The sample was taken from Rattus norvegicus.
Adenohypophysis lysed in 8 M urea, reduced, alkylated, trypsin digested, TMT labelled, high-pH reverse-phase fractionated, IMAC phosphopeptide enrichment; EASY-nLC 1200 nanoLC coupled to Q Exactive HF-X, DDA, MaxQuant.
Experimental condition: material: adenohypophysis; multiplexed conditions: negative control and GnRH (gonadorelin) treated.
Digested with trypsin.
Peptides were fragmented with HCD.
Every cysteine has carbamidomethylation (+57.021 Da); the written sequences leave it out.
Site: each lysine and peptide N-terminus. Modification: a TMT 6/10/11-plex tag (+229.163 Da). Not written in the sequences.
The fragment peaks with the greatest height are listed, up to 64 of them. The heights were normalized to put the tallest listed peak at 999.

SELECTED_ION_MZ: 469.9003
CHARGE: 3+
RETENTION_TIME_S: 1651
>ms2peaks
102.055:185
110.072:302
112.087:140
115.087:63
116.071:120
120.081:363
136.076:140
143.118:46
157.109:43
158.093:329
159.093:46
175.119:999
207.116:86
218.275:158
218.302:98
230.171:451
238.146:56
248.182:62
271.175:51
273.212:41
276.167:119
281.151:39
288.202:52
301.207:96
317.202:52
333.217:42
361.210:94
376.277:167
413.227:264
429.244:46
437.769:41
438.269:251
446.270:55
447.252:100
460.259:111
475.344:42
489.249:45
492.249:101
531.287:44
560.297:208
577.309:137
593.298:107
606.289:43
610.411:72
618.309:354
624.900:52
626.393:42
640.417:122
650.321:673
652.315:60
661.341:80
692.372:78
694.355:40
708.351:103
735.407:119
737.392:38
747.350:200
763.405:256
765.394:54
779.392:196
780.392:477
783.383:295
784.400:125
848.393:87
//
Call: SWN[Deamidated]ETFHTR
Assignment confidence: firm
Modifications: deamidation on N3
Formula: C60[13C]4H91N16[15N]O19
Precursor mass error: +0.6 ppm
Matched intensity: 45%
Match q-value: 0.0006
Stretches of unproven order: W2-N3
Interpreted peaks: imm. E 102.055; imm. H 110.072; imm. R-NH3 112.087; imm. F 120.081; y1-H2O 157.109; y1-NH3 158.093; imm. W 159.093; y1 175.119; y3^2 207.116; whole tag 230.171; y2 276.167; b1 317.202; y3 413.227; y4 560.297; b3 618.309; y5 661.341; b4 747.350; b5 848.393